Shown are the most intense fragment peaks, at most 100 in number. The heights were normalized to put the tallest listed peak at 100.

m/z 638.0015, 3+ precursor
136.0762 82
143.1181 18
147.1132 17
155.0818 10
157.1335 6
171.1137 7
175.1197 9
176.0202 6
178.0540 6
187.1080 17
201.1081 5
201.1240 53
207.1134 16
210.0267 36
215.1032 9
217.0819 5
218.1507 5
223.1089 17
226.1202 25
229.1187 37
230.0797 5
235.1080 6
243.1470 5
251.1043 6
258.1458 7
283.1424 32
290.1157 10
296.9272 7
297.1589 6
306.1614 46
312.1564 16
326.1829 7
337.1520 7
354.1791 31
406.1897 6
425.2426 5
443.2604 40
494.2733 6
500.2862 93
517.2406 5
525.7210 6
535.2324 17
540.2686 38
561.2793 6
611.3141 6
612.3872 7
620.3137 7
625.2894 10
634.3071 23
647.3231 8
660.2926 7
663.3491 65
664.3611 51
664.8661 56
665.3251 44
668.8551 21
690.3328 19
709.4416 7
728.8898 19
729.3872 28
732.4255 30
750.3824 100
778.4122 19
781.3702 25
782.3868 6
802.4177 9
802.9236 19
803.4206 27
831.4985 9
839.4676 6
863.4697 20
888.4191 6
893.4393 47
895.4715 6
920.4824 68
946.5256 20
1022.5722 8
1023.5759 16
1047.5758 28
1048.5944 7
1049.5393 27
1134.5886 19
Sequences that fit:
- GPQAPDVIDVGLSYGPQAK 0.99
Mods: none; Molecular formula: C85H134N22O28; Precursor error: +4.6 ppm; Order not shown by the fragments: G1-P2, P5-V7, P16-Q17
Ions assigned:
  750.38 y7
  500.29 y5
  136.08 imm. Y
  920.48 y9
  663.35 y6
  664.87 y13-H2O²⁺
  201.12 y2-NH3
  893.44 b9
  665.33 b7
  443.26 y4
  540.27 int PDVID
  229.12 int ID
  283.14 b3
  354.18 b4
  1049.54 b11
  226.12 int PQ
  863.47 y8
  1134.59 y11
  778.41 b8
  143.12 int GL-CO
  223.11 int SY-CO
  147.11 y1
  187.11 int DV-CO
  312.16 int PDV
  155.08 b2
  215.10 int DV
  647.32 b7-H2O
  326.18 a4
  171.11 int GL
  337.15 b4-NH3
  258.15 int GLS
  251.10 int SY
  297.16 int PQA
  425.24 int PDVI
  218.15 y2

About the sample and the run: Digestion of the proteins employed trypsin. Measurements were performed with Q Exactive as the instrument.